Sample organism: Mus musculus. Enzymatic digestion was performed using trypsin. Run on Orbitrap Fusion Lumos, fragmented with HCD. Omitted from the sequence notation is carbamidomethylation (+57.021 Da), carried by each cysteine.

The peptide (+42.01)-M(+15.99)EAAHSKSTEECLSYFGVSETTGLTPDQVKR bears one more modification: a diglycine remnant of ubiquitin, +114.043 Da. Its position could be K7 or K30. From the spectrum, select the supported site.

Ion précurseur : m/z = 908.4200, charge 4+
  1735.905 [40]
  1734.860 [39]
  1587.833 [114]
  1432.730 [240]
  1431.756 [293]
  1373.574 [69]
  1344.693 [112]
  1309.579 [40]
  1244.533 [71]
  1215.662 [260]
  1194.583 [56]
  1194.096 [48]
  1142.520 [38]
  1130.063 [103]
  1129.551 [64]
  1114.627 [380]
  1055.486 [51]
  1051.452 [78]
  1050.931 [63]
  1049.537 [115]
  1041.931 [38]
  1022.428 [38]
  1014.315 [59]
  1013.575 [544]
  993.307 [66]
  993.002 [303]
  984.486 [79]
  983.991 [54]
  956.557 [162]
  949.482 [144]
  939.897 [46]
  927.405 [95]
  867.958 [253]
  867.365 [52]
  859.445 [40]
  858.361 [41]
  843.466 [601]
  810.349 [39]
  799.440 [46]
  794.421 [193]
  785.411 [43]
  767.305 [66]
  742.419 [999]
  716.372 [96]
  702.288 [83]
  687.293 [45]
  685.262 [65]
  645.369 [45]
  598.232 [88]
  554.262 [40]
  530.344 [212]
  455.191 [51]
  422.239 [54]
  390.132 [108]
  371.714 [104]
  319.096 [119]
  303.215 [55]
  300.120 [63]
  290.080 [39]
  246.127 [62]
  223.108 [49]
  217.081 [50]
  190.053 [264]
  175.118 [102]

So it is K7: (+42.01)-M(+15.99)EAAHSK(+114.04)STEECLSYFGVSETTGLTPDQVKR. Compatible with y6 at 742.419, y7 at 843.466 and y9 at 1013.575: K7. Not compatible: K30.

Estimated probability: 0.99
Assigned peaks:
ion	m/z
y1	175.118
y2	303.215
y4	530.344
y5	645.369
y6	742.419
y6^2	371.714
y7	843.466
y7^2	422.239
y8	956.557
y9	1013.575
y10	1114.627
y11	1215.662
y12	1344.693
y13	1431.756
y13^2	716.372
y15	1587.833
y15^2	794.421
y16^2	867.958
y17^2	949.482
y18^2	993.002
y19^2	1049.537
y20^2	1129.551
y21^2	1194.096
b1	190.053
b2	319.096
b3	390.132
b5	598.232
b6	685.262
b7	927.405
b10	1244.533
b11	1373.574
b11^2	687.293
b12^2	767.305
b14^2	867.365
b16^2	1022.428
b17^2	1050.931
b22^2	1309.579
y15-18^2	785.411
y16-17^2	859.445
y18-18^2	983.991
y18-17^2	984.486
b7-18^2	455.191
b14-18^2	858.361
b15-18^2	939.897
b17-18^2	1041.931
int(SE)	217.081
int(EC)	290.080